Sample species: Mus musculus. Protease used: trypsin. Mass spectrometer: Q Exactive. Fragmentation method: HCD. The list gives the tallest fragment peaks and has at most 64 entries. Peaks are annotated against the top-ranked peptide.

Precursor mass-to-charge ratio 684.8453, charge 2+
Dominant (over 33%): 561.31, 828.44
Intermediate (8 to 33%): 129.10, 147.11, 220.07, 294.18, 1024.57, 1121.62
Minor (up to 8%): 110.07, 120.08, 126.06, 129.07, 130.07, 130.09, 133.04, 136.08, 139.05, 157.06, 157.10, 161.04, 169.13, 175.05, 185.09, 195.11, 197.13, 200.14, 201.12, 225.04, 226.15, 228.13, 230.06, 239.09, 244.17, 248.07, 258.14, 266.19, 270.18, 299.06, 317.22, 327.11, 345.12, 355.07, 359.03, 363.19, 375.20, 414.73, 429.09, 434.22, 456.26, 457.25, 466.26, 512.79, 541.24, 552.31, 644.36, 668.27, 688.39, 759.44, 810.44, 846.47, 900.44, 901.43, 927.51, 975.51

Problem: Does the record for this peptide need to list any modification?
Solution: Yes. What should be reported: carbamidomethylation on C1.

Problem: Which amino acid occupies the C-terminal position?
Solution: Lysine (K).

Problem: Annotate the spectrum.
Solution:
147.11	y_1
363.19	y_3
434.22	y_4
644.36	y_6
828.44	y_8
414.73	y_8 2+
927.51	y_9
1024.57	y_10
512.79	y_10 2+
1121.62	y_11
561.31	y_11 2+
248.07	b_2
345.12	b_3
541.24	b_5
129.10	y_1-H2O
130.09	y_1-NH3
258.14	y_2-H2O
810.44	y_8-H2O
552.31	y_11-H2O 2+
230.06	b_2-H2O
327.11	b_3-H2O
133.04	a_1
220.07	a_2
157.10	int SP-CO
169.13	int PV-CO
185.09	int SP
195.11	int PP
197.13	int PV
294.18	int PPV
466.26	int PSPLA

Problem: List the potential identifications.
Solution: C[Carbamidomethyl]SPPVPSPLASEK
Est. probability: 0.99
Not ruled out: none

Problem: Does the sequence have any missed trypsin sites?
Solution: None were missed.

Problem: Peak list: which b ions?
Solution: b2, b3 and b5.

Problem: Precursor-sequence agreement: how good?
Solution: Theoretical m/z = 684.8450, thus error = +0.4 ppm.

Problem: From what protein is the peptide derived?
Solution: Ubiquitin carboxyl-terminal hydrolase 10 (Usp10, P52479), residues 358 to 370.